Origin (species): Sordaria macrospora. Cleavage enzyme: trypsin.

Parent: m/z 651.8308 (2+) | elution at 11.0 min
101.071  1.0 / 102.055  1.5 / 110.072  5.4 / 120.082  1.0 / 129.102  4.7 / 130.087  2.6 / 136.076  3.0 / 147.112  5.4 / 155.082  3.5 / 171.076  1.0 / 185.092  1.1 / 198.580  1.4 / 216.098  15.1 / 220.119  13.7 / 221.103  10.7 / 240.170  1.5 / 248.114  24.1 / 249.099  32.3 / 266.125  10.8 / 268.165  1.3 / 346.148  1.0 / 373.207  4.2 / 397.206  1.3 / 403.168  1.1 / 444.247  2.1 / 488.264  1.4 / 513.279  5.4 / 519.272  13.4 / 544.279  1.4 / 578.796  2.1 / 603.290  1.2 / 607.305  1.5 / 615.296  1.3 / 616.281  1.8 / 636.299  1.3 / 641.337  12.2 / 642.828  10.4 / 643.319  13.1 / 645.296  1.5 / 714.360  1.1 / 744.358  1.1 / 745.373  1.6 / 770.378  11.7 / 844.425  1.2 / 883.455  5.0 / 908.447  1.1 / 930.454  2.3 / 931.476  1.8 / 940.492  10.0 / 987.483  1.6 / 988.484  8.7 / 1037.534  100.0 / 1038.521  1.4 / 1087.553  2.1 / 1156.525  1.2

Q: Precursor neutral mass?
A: 1301.647 Da, found by subtracting 1.00728 from the m/z and multiplying the difference by 2.

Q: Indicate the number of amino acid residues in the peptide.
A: Residue count: 13.

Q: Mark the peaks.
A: 513.279 (y5), 641.337 (y7), 770.378 (y8), 883.455 (y9), 940.492 (y10), 1037.534 (y11), 519.272 (y11++), 266.125 (b2), 578.796 (y12-H2O++), 248.114 (b2-H2O), 249.099 (b2-NH3), 346.148 (b3-NH3), 403.168 (b4-NH3), 645.296 (b6-NH3), 101.071 (a1), 642.828 (p-H2O++), 643.319 (p-NH3++), 155.082 (internal PG), 185.092 (internal PS), 268.165 (internal PGI), 397.206 (internal PGIE), 102.055 (E immonium), 110.072 (H immonium)

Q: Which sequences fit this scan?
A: QHPGIEGAPSGPR (very high, 99%)
Likely interfering peptide: TNVGSVHYAPEK [z=2] - 147.112 (y1), 216.098 (b2), 373.207 (y3), 444.247 (y4), 607.305 (y5), 987.483 (y9)